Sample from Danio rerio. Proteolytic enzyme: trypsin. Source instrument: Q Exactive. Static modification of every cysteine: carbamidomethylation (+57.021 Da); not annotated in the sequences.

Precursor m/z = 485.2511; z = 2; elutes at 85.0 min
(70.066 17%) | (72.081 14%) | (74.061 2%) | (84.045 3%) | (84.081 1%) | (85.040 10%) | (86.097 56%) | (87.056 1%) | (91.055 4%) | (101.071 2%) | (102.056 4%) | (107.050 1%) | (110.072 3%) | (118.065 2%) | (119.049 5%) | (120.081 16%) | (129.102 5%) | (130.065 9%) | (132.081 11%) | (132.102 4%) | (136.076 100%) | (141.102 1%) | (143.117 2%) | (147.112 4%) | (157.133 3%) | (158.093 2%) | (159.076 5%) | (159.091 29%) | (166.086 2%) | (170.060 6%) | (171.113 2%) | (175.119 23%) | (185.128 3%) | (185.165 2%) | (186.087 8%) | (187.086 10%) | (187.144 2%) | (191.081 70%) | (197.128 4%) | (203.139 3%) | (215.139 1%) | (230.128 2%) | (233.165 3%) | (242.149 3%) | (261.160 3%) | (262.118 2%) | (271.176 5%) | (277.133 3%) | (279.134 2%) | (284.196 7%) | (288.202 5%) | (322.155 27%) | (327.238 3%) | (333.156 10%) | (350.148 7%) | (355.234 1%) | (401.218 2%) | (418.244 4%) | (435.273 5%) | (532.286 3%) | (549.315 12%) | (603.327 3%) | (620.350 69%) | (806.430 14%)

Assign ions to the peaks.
[(86.097, "Imm-L/I"), (87.056, "Imm-N"), (120.081, "Imm-F"), (136.076, "Imm-Y"), (158.093, "y1-NH3"), (159.091, "Imm-W"), (175.119, "y1"), (186.087, "internal-AN"), (233.165, "internal-FI-CO"), (261.160, "internal-FI"), (262.118, "internal-NF"), (271.176, "y2-NH3"), (288.202, "y2"), (322.155, "a2"), (333.156, "internal-ANF"), (350.148, "b2"), (418.244, "y3-NH3"), (435.273, "y3"), (532.286, "y4-NH3"), (549.315, "y4"), (603.327, "y5-NH3"), (620.350, "y5"), (806.430, "y6")]

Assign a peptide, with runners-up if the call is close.
YWANFIR [99%]

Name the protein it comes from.
Carboxylesterase 2a isoform X1 (ces2a, A0AC58HU09), residues 358 to 364.

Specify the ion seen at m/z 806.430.
The ion y6 accounts for m/z 806.430: the last 6 residues (WANFIR), charge 1+.

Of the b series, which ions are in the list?
b2.